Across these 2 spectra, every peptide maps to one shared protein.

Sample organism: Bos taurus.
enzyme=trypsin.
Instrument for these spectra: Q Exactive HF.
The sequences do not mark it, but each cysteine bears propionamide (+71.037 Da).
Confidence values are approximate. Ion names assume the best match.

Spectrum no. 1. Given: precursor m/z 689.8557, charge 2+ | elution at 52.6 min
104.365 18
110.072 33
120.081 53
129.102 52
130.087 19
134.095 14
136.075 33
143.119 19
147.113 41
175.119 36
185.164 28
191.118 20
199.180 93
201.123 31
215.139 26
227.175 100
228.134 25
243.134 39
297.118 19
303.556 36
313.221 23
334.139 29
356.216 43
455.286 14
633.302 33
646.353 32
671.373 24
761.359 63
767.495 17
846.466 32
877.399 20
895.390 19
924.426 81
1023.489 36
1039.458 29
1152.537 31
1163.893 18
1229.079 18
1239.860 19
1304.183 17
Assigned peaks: 147.113 y1 +K, 633.302 y5, 761.359 y7 +AG, 924.426 y8 +Y, 1023.489 y9 +V, 1152.537 y10 +E, 227.175 b2 +LL, 356.216 b3 +E, 455.286 b4 +V, 129.102 y1-H2O, 130.087 y1-NH3, 671.373 b6-H2O, 199.180 a2, 215.139 int(LE-CO), 243.134 int(LE), 136.075 imm. Y
Best hit: LLEVYAGPCSQK (confidence 0.99)

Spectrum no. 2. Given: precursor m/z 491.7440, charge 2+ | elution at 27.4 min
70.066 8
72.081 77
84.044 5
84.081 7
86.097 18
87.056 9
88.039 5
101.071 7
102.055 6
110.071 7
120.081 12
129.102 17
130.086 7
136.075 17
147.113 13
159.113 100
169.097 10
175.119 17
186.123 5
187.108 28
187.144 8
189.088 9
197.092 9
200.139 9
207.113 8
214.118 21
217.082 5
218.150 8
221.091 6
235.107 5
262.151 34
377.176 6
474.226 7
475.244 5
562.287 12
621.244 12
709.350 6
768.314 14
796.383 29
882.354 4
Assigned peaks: 147.113 y1 +K, 218.150 y2 +A, 562.287 y5 +SQE, 709.350 y6 +F, 796.383 y7 +S, 187.108 b2 +SV, 129.102 y1-H2O, 130.086 y1-NH3, 200.139 y2-H2O, 169.097 b2-H2O, 159.113 a2, 207.113 int(SF-CO), 235.107 int(SF), 72.081 imm. V, 84.044 imm. E-H2O, 84.081 imm. K-NH3, 101.071 imm. Q, 102.055 imm. E, 120.081 imm. F
Best hit: SVSFSQEAK (confidence 0.99)

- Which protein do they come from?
  Dipeptidyl peptidase 4 (DPP4, P81425).

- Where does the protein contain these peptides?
  SVSFSQEAK (457-465), LLEVYAGPCSQK (542-553).

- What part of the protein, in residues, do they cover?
  21 of 765 residues covered (3%).